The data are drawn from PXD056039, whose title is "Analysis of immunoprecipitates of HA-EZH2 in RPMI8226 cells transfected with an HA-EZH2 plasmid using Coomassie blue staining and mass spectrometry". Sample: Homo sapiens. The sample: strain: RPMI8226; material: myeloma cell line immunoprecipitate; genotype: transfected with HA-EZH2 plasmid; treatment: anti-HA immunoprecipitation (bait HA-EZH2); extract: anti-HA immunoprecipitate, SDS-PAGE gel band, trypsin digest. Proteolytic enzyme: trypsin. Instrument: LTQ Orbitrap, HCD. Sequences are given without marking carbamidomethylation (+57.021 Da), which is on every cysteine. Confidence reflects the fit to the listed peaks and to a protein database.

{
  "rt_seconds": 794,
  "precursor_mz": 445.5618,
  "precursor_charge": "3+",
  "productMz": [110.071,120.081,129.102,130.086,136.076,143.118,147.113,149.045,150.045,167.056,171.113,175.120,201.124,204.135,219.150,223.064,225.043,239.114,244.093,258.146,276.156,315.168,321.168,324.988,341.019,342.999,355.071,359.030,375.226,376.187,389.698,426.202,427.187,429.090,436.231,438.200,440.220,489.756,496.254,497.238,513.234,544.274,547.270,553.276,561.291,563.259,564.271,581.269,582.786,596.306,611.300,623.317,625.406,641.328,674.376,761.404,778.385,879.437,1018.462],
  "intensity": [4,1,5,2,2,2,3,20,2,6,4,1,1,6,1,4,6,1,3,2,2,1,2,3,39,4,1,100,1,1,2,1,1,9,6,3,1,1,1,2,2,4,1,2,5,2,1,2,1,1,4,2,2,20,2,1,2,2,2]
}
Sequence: LGADVTHPPAGDGK
P(correct): 0.99
Mods: none
Error: +0.7 ppm
Bonds covered: 11 of 13
Observed mass: 1333.664 Da
Termini: one end was not made by the enzyme
Residues the ladder does not order: P9-A10, G11-D12
Fragment annotation:
641.328 → y7
204.135 → y2
129.102 → y1-18
611.300 → y13^2
544.274 → y6
110.071 → H immonium
171.113 → b2
147.113 → y1
438.200 → int. PPAGD
244.093 → int. GAD
130.086 → y1-17
623.317 → y7-18
778.385 → y8
879.437 → y9
389.698 → y8^2
321.168 → y7^2
143.118 → a2
547.270 → y11^2
440.220 → y9^2
489.756 → y10^2
582.786 → y12^2
376.187 → y4